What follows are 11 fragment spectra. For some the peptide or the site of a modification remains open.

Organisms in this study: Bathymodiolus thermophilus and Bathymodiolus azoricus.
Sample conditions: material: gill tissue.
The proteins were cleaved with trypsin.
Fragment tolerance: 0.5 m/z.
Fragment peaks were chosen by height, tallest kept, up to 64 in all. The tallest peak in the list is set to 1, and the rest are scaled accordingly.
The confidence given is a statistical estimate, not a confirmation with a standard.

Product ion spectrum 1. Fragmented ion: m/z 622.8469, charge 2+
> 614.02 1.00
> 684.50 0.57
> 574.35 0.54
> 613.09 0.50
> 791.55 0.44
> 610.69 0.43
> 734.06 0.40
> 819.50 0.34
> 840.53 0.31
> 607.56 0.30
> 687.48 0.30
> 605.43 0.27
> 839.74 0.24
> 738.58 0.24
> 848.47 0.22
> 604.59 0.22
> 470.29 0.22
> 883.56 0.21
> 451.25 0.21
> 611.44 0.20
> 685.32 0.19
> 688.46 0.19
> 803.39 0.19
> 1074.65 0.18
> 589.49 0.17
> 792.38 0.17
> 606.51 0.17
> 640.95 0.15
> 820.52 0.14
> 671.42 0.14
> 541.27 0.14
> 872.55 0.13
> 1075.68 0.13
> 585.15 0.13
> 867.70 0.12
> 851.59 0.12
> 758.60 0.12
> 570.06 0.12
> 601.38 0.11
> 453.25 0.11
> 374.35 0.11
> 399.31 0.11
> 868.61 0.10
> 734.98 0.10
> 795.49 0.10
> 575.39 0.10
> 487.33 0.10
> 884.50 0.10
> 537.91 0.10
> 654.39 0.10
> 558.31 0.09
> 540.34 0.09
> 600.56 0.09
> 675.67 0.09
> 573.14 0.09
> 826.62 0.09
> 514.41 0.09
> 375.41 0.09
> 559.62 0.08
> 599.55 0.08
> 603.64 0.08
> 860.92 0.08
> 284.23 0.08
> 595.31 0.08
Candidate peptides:
* VASDNAISINLK, probability 99%
Theoretical neutral mass: 1243.6772 Da | Explained intensity: 29% | Bonds covered: 6 of 11 | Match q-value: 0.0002
Annotated peaks: 374.35 y3 +NLK, 574.35 y5 +SI, 687.48 y6 +I, 758.60 y7 +A, 872.55 y8 +N, 1074.65 y10 +SD, 537.91 y10^2, 558.31 b6, 671.42 b7 +I, 540.34 b6-18, 541.27 b6-17, 654.39 b7-17, 470.29 b5-17 or y4-17, 487.33 y4 or b5, 614.02 prec-18^2, 575.39 y5 isotope, 1075.68 y10 isotope

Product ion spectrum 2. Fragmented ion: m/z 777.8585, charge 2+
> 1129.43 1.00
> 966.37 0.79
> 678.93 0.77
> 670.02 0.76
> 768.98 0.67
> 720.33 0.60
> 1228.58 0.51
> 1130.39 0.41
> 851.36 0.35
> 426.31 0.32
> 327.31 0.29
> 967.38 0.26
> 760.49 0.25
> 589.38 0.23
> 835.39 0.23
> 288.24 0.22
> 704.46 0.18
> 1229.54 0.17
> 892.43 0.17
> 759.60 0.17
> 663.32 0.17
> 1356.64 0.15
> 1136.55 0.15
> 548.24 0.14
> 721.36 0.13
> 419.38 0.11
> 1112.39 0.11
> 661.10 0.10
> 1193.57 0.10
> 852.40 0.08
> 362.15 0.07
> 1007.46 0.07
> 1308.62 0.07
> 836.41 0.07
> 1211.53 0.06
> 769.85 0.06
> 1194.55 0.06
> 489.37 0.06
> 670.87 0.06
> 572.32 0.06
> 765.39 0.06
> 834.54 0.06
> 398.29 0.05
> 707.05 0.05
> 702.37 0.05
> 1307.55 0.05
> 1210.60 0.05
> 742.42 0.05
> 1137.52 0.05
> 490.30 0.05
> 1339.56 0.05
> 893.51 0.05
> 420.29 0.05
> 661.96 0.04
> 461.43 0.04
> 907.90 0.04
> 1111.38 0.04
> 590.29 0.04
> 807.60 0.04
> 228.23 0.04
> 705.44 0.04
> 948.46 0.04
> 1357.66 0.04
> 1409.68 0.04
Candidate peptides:
* VVQVYDMGDEGNTK, probability 99%
Theoretical neutral mass: 1553.7032 Da | Explained intensity: 86% | Bonds covered: 11 of 13 | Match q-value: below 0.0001
Annotated peaks: 362.15 y3 +NTK, 419.38 y4 +G, 548.24 y5 +E, 663.32 y6 +D, 720.33 y7 +G, 851.36 y8 +M, 966.37 y9 +D, 1129.43 y10 +Y, 1228.58 y11 +V, 1356.64 y12 +Q, 678.93 y12^2, 327.31 b3 +VVQ, 426.31 b4 +V, 589.38 b5 +Y, 704.46 b6 +D, 835.39 b7 +M, 892.43 b8 +G, 1007.46 b9 +D, 1136.55 b10 +E, 1193.57 b11 +G, 1307.55 b12 +N, 702.37 y7-18, 948.46 y9-18, 1111.38 y10-18, 1112.39 y10-17, 1210.60 y11-18, 1211.53 y11-17, 1339.56 y12-17, 670.02 y12-18^2, 572.32 b5-17, 398.29 a4, 768.98 prec-18^2, 590.29 b5 isotope, 705.44 b6 isotope, 721.36 y7 isotope, 836.41 b7 isotope, 852.40 y8 isotope, 893.51 b8 isotope, 967.38 y9 isotope, 1130.39 y10 isotope, 1137.52 b10 isotope, 1194.55 b11 isotope, 1229.54 y11 isotope, 1357.66 y12 isotope

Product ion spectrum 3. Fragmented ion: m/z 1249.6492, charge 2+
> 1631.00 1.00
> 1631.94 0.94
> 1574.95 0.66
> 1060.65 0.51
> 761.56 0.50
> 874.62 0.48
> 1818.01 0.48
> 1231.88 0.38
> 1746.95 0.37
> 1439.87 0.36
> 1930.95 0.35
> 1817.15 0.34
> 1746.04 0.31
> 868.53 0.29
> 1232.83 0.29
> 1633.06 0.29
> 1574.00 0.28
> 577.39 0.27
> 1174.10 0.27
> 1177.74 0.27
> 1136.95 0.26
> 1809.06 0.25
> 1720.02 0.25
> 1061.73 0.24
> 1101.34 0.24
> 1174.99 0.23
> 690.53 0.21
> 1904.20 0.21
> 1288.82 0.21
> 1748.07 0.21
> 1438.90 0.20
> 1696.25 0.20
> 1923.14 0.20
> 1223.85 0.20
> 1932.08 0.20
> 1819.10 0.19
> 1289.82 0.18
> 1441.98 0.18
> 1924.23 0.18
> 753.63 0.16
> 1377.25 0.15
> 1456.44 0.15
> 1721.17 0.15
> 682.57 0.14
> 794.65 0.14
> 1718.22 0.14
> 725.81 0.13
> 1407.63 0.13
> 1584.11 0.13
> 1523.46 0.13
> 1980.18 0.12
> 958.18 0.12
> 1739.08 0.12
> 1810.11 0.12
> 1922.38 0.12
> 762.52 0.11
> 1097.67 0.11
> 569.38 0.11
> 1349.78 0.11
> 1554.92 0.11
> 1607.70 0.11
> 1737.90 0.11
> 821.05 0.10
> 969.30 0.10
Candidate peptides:
* IIAGDVLADGPSTDLGELALGQNMK, probability 50%
* ILAGDVLADGPSTDLGELALGQNMK, probability 50%
These differ only by I and L, which have the same mass.
Annotated peaks (top candidate): 577.39 y5, 690.53 y6 +L, 761.56 y7 +A, 874.62 y8 +L, 1060.65 y10 +GE, 1288.82 y12 +DL, 1574.00 y15 +PST, 1631.00 y16 +G, 1746.04 y17 +D, 1817.15 y18 +A, 1101.34 y22^2, 1136.95 y23^2 +A, 569.38 b6, 682.57 b7 +L, 753.63 b8 +A, 868.53 b9 +D, 1438.90 b15, 1737.90 b18 +GEL, 1809.06 b19 +A, 1720.02 b18-18, 1904.20 b20-18, 762.52 y7 isotope, 1061.73 y10 isotope, 1289.82 y12 isotope, 1631.94 y16 isotope, 1721.17 b18-18 isotope, 1739.08 b18 isotope, 1746.95 y17 isotope, 1810.11 b19 isotope

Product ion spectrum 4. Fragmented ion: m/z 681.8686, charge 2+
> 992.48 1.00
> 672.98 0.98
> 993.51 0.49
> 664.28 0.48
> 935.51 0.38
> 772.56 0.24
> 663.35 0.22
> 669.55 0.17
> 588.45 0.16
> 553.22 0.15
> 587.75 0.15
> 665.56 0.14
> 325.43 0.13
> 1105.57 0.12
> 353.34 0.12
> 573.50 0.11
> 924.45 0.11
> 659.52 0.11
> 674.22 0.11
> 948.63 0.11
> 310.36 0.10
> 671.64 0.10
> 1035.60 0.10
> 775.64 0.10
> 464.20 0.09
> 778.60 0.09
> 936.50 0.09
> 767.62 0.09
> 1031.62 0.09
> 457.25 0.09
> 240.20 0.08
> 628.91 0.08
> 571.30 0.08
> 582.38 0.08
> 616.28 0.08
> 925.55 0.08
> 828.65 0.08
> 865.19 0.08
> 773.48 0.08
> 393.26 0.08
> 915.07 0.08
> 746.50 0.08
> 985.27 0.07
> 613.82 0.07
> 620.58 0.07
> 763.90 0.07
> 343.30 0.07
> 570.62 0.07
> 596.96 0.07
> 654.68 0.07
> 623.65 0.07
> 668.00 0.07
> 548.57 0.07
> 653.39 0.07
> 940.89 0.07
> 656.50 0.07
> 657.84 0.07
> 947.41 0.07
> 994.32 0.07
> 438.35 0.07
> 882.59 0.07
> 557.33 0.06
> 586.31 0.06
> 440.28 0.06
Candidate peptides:
* LGSIGYTTLFYK, probability 99%
Theoretical neutral mass: 1361.7231 Da | Explained intensity: 52% | Bonds covered: 9 of 11 | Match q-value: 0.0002
Annotated peaks: 310.36 y2 +YK, 457.25 y3 +F, 570.62 y4 +L, 671.64 y5 +T, 772.56 y6 +T, 935.51 y7 +Y, 992.48 y8 +G, 1105.57 y9 +I, 596.96 y10^2 +S, 440.28 y3-17, 653.39 y5-18, 240.20 b3-18, 353.34 b4-18, 573.50 b6-18, 1035.60 b10-18, 343.30 a4, 553.22 y9^2 or y4-17, 672.98 prec-18^2, 773.48 y6 isotope, 936.50 y7 isotope, 993.51 y8 isotope

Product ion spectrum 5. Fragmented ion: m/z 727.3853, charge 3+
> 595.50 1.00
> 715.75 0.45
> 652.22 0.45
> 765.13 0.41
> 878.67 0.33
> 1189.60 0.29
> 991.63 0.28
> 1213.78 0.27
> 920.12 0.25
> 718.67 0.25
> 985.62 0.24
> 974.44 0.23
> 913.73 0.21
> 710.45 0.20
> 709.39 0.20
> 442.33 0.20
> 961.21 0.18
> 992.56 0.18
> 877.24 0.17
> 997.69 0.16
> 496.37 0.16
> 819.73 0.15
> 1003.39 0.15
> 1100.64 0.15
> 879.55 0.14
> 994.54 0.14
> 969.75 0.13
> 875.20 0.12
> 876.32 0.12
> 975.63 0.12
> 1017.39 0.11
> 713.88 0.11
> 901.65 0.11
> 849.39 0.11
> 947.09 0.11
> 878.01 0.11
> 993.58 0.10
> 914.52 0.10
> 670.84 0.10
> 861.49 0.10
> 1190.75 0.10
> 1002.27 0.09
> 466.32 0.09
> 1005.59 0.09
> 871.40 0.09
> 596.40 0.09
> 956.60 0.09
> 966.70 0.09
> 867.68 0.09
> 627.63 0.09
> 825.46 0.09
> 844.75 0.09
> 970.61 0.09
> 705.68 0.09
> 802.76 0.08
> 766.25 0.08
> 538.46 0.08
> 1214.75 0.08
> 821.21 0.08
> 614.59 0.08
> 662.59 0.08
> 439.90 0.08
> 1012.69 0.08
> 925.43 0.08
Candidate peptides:
* IQFDNLFLPVNNISVSTMK, probability 90%
Theoretical neutral mass: 2179.1347 Da | Explained intensity: 33% | Bonds covered: 5 of 18 | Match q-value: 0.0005
Annotated peaks: 466.32 y4, 1189.60 y11, 595.50 y11^2, 878.67 b7, 439.90 b7^2, 991.63 b8 +L, 765.13 b13^2, 901.65 b16^2 +SVS, 652.22 y6 or y12^2, 861.49 y8-18 or b7-17, 992.56 b8 isotope, 1190.75 y11 isotope

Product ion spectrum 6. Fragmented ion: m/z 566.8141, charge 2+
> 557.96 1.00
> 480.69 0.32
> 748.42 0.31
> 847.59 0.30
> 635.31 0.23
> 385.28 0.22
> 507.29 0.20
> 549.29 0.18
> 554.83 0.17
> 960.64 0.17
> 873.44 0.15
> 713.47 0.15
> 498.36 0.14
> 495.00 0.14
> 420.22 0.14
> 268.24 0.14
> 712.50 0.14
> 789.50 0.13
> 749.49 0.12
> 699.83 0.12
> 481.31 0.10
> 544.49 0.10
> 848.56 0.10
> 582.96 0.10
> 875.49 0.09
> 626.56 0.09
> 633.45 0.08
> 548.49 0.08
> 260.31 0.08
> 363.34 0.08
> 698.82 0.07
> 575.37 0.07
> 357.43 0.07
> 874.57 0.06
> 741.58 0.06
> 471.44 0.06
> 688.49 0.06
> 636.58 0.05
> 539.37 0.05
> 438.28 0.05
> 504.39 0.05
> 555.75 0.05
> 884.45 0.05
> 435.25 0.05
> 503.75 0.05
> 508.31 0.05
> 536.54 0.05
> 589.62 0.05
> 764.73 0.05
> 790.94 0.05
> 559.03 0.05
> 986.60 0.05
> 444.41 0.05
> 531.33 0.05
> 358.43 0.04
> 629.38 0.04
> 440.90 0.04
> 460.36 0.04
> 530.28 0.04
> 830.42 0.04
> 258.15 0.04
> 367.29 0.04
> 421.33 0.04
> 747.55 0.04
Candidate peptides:
* ATIVIQSGDTK, probability 99%
Theoretical neutral mass: 1131.6136 Da | Explained intensity: 56% | Bonds covered: 9 of 10 | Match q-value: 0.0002
Annotated peaks: 363.34 y3 +DTK, 420.22 y4 +G, 507.29 y5 +S, 635.31 y6 +Q, 748.42 y7 +I, 847.59 y8 +V, 960.64 y9 +I, 480.69 y9^2, 531.33 y10^2 +T, 385.28 b4, 498.36 b5 +I, 626.56 b6 +Q, 713.47 b7 +S, 986.60 b10 +GDT, 830.42 y8-17, 268.24 b3-18, 367.29 b4-18, 258.15 a3, 557.96 prec-18^2, 421.33 y4 isotope, 508.31 y5 isotope, 749.49 y7 isotope, 848.56 y8 isotope

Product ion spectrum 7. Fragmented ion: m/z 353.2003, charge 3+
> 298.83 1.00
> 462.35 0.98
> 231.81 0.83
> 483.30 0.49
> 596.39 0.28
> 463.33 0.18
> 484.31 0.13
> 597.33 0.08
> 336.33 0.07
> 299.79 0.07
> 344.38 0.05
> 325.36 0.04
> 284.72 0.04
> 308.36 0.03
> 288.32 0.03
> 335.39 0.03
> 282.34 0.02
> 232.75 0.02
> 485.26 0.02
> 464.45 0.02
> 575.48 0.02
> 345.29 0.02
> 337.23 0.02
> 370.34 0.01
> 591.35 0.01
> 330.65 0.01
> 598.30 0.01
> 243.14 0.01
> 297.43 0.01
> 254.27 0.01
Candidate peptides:
* HTMLLPAFK, probability 90%
Theoretical neutral mass: 1056.5790 Da | Explained intensity: 88% | Bonds covered: 2 of 8 | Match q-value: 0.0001
Annotated peaks: 462.35 y4, 231.81 y4^2, 288.32 y5^2 +L, 483.30 b4, 596.39 b5 +L, 298.83 b5^2, 463.33 y4 isotope, 484.31 b4 isotope, 597.33 b5 isotope

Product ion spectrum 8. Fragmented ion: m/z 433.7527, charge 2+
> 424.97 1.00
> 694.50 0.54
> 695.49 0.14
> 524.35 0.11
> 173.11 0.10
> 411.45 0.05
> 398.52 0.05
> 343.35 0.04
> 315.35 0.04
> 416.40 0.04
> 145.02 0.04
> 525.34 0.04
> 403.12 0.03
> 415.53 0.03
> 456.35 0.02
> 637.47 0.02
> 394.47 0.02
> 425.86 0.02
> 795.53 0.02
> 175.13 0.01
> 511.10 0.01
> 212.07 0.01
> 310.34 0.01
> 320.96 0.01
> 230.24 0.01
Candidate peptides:
* ATGILTYK, probability 99%
Theoretical neutral mass: 865.4909 Da | Explained intensity: 92% | Bonds covered: 6 of 7 | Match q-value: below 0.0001
Annotated peaks: 310.34 y2 +YK, 411.45 y3 +T, 524.35 y4 +L, 637.47 y5 +I, 694.50 y6 +G, 398.52 y7^2 +T, 173.11 b2 +AT, 230.24 b3 +G, 343.35 b4 +I, 456.35 b5 +L, 145.02 a2, 315.35 a4, 424.97 prec-18^2, 525.34 y4 isotope, 695.49 y6 isotope

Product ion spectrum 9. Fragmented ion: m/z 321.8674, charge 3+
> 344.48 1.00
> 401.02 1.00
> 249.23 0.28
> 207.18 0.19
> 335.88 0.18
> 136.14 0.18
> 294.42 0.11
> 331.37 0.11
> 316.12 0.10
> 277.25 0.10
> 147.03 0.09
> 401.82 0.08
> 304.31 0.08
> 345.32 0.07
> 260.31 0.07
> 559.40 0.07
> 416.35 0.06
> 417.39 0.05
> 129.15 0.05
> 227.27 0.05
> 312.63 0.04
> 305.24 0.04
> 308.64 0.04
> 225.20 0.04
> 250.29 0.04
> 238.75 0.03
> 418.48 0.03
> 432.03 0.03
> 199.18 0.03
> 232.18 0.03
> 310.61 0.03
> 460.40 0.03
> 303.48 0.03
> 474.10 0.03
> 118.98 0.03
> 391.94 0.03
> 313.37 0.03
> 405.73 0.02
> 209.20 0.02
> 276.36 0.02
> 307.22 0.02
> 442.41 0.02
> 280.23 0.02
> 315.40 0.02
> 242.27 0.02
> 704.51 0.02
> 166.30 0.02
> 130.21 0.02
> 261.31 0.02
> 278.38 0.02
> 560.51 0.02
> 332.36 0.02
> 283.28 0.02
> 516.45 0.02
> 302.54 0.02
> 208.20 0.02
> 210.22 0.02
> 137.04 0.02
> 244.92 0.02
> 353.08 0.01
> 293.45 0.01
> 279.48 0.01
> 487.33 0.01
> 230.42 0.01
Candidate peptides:
* YIKVEALK, probability 99%
Theoretical neutral mass: 962.5801 Da | Explained intensity: 62% | Bonds covered: 6 of 7 | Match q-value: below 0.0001
Annotated peaks: 260.31 y2 +LK, 331.37 y3 +A, 460.40 y4 +E, 559.40 y5 +V, 280.23 y5^2, 344.48 y6^2 +K, 401.02 y7^2 +I, 277.25 b2 +YI, 704.51 b6, 129.15 y1-18, 242.27 y2-18, 249.23 a2, 316.12 prec-18^3, 136.14 imm Y, 560.51 y5 isotope

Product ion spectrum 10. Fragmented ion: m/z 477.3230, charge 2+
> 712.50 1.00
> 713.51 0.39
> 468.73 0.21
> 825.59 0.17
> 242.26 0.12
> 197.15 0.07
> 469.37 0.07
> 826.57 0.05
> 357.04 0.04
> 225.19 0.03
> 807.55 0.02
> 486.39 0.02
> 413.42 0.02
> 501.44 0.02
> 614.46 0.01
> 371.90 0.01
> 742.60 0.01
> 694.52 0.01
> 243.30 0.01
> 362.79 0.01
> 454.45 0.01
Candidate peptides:
* ELPKLLLK, probability 90%
Theoretical neutral mass: 952.6321 Da | Explained intensity: 12% | Bonds covered: 2 of 7
Annotated peaks: 486.39 y4, 807.55 b7, 242.26 y2-18, 469.37 y4-17, 225.19 b2-18

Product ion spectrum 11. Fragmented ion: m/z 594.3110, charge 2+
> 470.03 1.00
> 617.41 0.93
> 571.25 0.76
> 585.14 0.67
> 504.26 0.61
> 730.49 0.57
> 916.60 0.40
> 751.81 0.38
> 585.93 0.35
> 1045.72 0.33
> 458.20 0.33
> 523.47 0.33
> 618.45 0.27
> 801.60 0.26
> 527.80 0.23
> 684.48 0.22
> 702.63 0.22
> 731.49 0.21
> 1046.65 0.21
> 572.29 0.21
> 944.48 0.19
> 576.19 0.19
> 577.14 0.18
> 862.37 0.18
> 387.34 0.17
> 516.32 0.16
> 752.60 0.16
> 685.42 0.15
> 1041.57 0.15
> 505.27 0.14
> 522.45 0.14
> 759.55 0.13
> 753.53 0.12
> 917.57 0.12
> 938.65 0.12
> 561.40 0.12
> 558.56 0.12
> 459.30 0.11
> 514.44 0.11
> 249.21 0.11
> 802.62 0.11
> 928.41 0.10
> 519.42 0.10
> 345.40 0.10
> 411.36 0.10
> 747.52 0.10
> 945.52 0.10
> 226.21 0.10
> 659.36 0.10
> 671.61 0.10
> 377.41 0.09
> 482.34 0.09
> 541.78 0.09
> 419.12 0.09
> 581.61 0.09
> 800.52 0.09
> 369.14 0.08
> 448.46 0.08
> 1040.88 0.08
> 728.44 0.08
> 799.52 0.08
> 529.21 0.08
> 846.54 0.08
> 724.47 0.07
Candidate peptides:
* AAEDAIIDELK, probability 99%
Theoretical neutral mass: 1186.6081 Da | Explained intensity: 54% | Bonds covered: 9 of 10 | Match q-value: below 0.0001
Annotated peaks: 504.26 y4, 617.41 y5 +I, 730.49 y6 +I, 801.60 y7 +A, 916.60 y8 +D, 1045.72 y9 +E, 523.47 y9^2, 387.34 b4, 458.20 b5 +A, 571.25 b6 +I, 684.48 b7 +I, 799.52 b8 +D, 928.41 b9 +E, 1041.57 b10 +L, 369.14 b4-18, 585.14 prec-18^2, 459.30 b5 isotope, 505.27 y4 isotope, 572.29 b6 isotope, 618.45 y5 isotope, 731.49 y6 isotope, 802.62 y7 isotope, 917.57 y8 isotope, 1046.65 y9 isotope